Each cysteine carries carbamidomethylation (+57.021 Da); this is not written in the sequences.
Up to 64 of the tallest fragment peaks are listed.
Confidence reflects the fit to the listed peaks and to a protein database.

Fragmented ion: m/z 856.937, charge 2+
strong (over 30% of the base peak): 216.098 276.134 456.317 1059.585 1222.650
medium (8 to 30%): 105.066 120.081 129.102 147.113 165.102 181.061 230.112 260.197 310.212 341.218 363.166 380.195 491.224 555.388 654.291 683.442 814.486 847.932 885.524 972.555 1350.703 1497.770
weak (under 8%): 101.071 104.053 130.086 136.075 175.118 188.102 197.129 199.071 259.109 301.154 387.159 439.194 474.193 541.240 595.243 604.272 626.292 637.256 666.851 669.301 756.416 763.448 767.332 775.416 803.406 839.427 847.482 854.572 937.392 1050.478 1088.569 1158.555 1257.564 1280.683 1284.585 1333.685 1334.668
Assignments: 147.113 [y1], 260.197 [y2], 456.317 [y4], 555.388 [y5], 683.442 [y6], 814.486 [y7], 885.524 [y8], 972.555 [y9], 1059.585 [y10], 1222.650 [y11], 1350.703 [y12], 1497.770 [y13], 216.098 [b2], 363.166 [b3], 491.224 [b4], 654.291 [b5], 1257.564 [b11], 129.102 [y1-H2O], 130.086 [y1-NH3], 1333.685 [y12-NH3], 666.851 [y12-H2O(2+)], 199.071 [b2-NH3], 474.193 [b4-NH3], 637.256 [b5-NH3], 188.102 [a2], 626.292 [a5], 847.932 [p-H2O(2+)], 197.129 [internal VP], 276.134 [internal QF], 310.212 [internal PVL], 439.194 [internal FQY], 101.071 [imm(Q)], 104.053 [imm(M)], 120.081 [imm(F)], 136.075 [imm(Y)]
ID: SQFQYSSAMQVPVLK (secure, 99%)
Modified residues: none
Molecular formula: C77H121N19O23S
Monoisotopic mass: 1711.8603 Da
Backbone bonds with an ion: 12 of 14
Precursor neutral mass: 1711.859 Da
Stretches of unproven order: S1-Q2, P12-V13

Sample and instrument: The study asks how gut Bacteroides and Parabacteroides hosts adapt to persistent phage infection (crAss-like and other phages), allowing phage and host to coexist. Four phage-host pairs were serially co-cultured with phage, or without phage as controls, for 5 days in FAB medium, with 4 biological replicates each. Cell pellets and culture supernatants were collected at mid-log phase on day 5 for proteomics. The peptides come from proteins digested with trypsin. These are HCD spectra acquired on Orbitrap Exploris 480.